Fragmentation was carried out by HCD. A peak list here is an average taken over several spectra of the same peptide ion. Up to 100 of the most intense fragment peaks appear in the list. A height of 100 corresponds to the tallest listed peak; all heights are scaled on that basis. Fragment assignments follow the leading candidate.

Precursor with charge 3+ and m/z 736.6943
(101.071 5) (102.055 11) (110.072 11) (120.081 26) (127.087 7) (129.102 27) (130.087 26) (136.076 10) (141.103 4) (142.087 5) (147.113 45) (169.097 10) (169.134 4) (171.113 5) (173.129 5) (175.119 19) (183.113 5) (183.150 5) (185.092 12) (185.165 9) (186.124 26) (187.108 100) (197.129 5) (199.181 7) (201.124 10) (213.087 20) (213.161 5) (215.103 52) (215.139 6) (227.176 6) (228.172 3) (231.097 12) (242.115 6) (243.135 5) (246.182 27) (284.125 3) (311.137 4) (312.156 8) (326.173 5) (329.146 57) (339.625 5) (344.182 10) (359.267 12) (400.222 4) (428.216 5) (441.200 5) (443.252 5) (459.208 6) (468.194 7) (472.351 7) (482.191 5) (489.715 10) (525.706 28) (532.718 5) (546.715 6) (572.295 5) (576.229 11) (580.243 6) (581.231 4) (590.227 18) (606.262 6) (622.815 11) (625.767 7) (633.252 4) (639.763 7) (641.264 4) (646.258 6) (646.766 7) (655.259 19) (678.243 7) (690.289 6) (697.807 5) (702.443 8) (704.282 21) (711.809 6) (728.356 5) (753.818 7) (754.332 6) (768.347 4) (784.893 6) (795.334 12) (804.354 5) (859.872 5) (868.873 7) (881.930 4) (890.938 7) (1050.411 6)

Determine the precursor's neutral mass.
Computed: 2207.061 Da. Method: (m/z − 1.00728) × 3.

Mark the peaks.
y1+ 147.113
y2+ 246.182
y3+ 359.267
y4+ 472.351
y6+ 702.443
y16++ 890.938
b2+ 215.103
b3+ 329.146
b4+ 428.216
b10+ 1050.411
y1-H2O+ 129.102
y1-NH3+ 130.087
y2-H2O+ 228.172
y16-H2O++ 881.930
b3-H2O+ 311.137
a2+ 187.108
a4+ 400.222
TEI-H2O internal 326.173
TEI internal 344.182
VTEI internal 443.252
EVTE internal 459.208
imm. E 102.055

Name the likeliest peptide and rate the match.
#1 DVNVPDIGSDEVEVTEILVK and a potassium ion in place of a proton (+37.956 Da), position not fixed by the fragments, probability 99%

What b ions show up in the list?
b2, b3, b4 and b10.

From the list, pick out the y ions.
y1, y2, y3, y4, y6 and y16.

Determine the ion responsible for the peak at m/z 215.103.
Identity of m/z 215.103: b2+ - the first 2 residues (DV), charge 1+.

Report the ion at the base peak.
m/z 187.108 is assigned as a2+, that is, the first 2 residues (DV), charge 1+, minus CO.